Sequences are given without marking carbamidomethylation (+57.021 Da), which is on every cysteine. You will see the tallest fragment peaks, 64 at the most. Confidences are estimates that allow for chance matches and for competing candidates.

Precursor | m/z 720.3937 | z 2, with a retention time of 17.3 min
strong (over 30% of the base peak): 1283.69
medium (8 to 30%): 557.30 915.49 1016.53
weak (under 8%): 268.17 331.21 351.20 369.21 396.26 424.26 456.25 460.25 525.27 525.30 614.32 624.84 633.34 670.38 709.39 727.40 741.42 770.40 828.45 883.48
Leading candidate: GVPGLTSSALPEGVR
Match confidence: confident, 99%
Other candidates: n/a
Modifications: none; Elemental formula: C62H106N18O21; Precursor error: -3.6 ppm; Intensity explained: 94%; Protein: Beta-glucanase (Amuc_0697, B2UPZ9); Residues: 188-202; Taxon: Akkermansia muciniphila; Stretches of unproven order: G1-V2, P3-L5, G13-R15
Labelled peaks: 268.17 [internal PGL]; 331.21 [y3]; 369.21 [internal PGLT]; 396.26 [a5]; 424.26 [b5]; 456.25 [internal PGLTS]; 460.25 [y4]; 525.30 [b6]; 557.30 [y5]; 633.34 [y13-H2O++]; 670.38 [y6]; 741.42 [y7]; 770.40 [b9]; 828.45 [y8]; 883.48 [b10]; 915.49 [y9]; 1016.53 [y10]; 1283.69 [y13]

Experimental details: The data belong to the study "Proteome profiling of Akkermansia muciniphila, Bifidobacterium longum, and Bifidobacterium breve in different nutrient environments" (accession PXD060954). The sample is from Akkermansia muciniphila ATCC BAA-835. Sample details: strain: ATCC BAA-835; treatment: monoculture; medium: BHI base medium; material: cell pellet; time: 24 h. The sample was digested using trypsin. The data come from timsTOF Pro.